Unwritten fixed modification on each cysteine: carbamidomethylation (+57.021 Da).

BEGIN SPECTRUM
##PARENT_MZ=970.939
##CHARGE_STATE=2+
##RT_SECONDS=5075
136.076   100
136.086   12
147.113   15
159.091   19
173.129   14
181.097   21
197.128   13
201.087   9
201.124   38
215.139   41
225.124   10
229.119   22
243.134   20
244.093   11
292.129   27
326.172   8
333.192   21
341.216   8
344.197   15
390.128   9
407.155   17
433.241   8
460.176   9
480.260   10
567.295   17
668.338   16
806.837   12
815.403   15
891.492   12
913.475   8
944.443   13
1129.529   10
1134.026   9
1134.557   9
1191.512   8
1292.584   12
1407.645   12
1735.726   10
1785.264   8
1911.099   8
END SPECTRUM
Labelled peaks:
mz,ion
136.076,Y immonium
147.113,y1+
159.091,W immonium
201.087,internal AE
215.139,a2+
225.124,b2-H2O+
243.134,b2+
244.093,internal QD
292.129,internal YQ
333.192,y2+
407.155,internal YQD
480.260,y3+
567.295,y4+
668.338,y5+
815.403,y6+
944.443,y7+
1129.529,y9+
1292.584,y10+
Candidates: {"ELYQDYNAEFTSFWK": "99%"}
Molecular formula: C92H121N19O28 | Theoretical neutral mass: 1939.8628 Da | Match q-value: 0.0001 | Neutral mass: 1939.863 Da

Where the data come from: Protease: trypsin. The measurements used Q Exactive as the mass spectrometer and HCD for fragmentation.